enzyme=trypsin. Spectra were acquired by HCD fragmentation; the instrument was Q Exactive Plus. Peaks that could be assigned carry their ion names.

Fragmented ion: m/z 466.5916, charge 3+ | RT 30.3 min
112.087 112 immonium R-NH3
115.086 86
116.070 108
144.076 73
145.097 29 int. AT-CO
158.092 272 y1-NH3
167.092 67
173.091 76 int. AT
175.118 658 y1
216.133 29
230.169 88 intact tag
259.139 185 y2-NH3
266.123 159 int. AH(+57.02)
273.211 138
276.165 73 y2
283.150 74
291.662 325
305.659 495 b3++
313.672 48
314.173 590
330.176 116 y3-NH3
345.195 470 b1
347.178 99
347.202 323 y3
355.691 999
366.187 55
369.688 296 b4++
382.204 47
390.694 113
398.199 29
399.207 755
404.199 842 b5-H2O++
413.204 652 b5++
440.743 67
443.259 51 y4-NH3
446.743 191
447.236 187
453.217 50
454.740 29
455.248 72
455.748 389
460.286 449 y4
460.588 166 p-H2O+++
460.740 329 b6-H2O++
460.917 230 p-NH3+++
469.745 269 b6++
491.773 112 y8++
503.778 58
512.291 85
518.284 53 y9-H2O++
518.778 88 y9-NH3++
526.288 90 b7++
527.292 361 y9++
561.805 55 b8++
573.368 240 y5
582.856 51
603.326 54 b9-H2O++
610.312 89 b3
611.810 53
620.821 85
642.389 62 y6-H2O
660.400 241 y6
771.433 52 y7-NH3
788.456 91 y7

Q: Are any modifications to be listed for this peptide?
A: Yes, this peptide has a TMT 6/10/11-plex tag on the N-terminus and carbamidomethylation on H3.

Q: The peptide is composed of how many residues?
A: Length: 10 residues.

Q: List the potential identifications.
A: (+229.16)-DAH(+57.02)QSLLATR
Probability: 90%
Other possibilities: none

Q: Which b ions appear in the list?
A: b1, b3, b4, b5, b6, b7 and b8.

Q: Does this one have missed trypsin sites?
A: It has none.